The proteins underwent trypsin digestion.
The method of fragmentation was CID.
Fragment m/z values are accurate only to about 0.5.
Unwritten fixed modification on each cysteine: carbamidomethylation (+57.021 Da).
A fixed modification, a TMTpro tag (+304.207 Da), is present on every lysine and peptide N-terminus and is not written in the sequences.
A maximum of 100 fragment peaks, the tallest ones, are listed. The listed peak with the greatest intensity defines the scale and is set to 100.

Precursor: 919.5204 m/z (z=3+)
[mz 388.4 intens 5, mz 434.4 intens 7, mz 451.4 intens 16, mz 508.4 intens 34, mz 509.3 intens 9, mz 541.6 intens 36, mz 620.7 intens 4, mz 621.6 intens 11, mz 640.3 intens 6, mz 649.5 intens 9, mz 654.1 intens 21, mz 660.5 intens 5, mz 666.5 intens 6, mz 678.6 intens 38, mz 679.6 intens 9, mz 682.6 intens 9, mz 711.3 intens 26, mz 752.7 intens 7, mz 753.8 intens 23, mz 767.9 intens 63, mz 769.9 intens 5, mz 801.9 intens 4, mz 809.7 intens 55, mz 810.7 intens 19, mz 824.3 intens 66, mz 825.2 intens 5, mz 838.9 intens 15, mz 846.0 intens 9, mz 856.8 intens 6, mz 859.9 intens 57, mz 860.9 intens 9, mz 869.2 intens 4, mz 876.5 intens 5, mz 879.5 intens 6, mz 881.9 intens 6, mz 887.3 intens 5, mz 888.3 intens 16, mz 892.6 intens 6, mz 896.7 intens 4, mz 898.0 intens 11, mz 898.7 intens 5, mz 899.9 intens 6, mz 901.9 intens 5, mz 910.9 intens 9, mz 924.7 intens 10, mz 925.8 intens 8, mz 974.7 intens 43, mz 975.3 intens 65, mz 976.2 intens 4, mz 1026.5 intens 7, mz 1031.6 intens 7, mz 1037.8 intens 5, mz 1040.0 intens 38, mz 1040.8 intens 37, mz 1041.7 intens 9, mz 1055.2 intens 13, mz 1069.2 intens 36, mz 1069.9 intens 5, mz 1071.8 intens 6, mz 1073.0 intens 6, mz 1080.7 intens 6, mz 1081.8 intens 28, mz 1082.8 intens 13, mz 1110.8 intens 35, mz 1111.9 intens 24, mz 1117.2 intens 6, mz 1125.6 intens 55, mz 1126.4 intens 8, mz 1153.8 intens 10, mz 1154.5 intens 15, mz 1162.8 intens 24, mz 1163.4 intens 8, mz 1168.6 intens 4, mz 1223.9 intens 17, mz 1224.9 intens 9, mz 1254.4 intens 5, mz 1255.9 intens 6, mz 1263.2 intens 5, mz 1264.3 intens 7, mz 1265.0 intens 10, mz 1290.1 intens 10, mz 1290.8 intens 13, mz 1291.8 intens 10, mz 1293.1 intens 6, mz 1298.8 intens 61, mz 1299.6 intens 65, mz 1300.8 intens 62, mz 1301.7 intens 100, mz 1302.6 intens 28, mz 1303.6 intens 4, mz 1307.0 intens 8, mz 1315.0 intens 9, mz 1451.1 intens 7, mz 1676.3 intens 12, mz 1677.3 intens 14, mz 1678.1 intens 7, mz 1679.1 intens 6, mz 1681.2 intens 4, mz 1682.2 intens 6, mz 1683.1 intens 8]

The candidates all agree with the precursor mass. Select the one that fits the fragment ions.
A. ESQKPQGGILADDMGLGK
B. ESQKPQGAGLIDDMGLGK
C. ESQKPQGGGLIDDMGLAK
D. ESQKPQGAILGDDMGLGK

Option A. Matched b and y ions stand at 26 for A, 21 for B, 14 for C and 21 for D.

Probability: 99%
Ion assignments: 824.3 b(10)++; 767.9 b(9)++; 859.9 b(11)++; 1125.6 b(16)++; 809.7 y(5); 974.7 b(13)++; 1040.0 y(7) or b(14)++; 678.6 y(4); 541.6 b(4)++; 1110.8 y(8); 508.4 y(2); 1081.8 b(4); 711.3 b(8)++; 1111.9 y(8) isotope; 654.1 b(6)++; 810.7 y(5) isotope; 1223.9 y(9); 451.4 y(1); 838.9 y(14)++; 1082.8 b(4) isotope; 621.6 y(3); 924.7 y(6); 679.6 y(4) isotope; 1224.9 y(9) isotope; 682.6 b(7)++; 509.3 y(2) isotope; 649.5 b(3); 1307.0 b(6); 434.4 b(1); 1451.1 y(12)